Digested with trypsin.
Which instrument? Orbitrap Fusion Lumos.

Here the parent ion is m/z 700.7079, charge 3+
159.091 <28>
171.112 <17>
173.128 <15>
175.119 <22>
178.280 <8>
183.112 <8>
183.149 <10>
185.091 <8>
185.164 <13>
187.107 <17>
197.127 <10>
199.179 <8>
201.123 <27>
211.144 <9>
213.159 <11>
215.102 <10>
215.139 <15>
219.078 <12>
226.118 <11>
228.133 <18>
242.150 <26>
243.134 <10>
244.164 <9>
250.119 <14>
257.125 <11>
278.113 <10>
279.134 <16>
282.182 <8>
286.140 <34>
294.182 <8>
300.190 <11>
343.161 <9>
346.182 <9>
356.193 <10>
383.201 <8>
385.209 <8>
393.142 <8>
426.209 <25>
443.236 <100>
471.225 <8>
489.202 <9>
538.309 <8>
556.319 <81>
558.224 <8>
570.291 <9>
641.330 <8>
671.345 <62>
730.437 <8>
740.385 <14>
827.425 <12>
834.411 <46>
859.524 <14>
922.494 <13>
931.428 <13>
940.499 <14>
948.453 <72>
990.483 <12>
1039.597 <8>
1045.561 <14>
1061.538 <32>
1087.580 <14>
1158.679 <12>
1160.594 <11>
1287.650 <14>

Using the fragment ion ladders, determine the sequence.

At charge 3+, a precursor m/z of 700.7079 gives a neutral mass of 2099.102 Da.

y series read C-terminus first; origin at water plus a proton (19.018):
y1 175.119: +156.101 = R
y3 346.182: +171.063 = possibly G + N
y4 443.236: +97.054 = P
y5 556.319: +113.083 = L/I
y6 671.345: +115.026 = D
y7 834.411: +163.066 = Y
y8 948.453: +114.042 = N
y9 1061.538: +113.085 = L/I
y10 1160.594: +99.056 = V
From the last y ion up to MH+: 939.52 = an unread stretch

Take a proton (1.007) as the start and read the b series from the N-terminus:
b2 171.112: +170.105 = possibly A + V, or G + L/I
b3 286.140: +115.028 = D
b4 385.209: +99.069 = V
b6 641.330: +256.121 = maybe Q + Q
b7 740.385: +99.055 = V
b8 827.425: +87.040 = S
b9 940.499: +113.074 = L/I

Combined: <170.105>DV<256.121>VSLVLNYDLP<171.063>R. These steps give only the mass of each gap. L = Leu or Ile.

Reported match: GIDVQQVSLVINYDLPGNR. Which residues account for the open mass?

170.105 = GI (calculated 170.106)
256.121 = QQ (calculated 256.117)
171.063 = GN (calculated 171.064)
Its calculated mass is 2099.101 Da, and the precursor gives 2099.102.

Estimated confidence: very high, 99%
Identified fragments: b2 (171.112) | internal SL-CO (173.128) | y1 (175.119) | internal SL-H2O (183.112) | internal LP-CO (183.149) | internal LV-CO (185.164) | internal VS (187.107) | internal SL (201.123) | internal LP (211.144) | internal LV (213.159) | internal DV (215.102) | internal VQ (228.133) | internal NY-CO (250.119) | internal QQ (257.125) | internal NY (278.113) | internal VSL-H2O (282.182) | b3 (286.140) | internal VSL (300.190) | internal DVQ (343.161) | y3 (346.182) | internal VQQ (356.193) | b4 (385.209) | internal NYD (393.142) | y4-NH3 (426.209) | y4 (443.236) | y5 (556.319) | b6 (641.330) | y6 (671.345) | b7 (740.385) | b8 (827.425) | y7 (834.411) | b9-H2O (922.494) | y8-NH3 (931.428) | b9 (940.499) | y8 (948.453) | y9 (1061.538) | y10 (1160.594)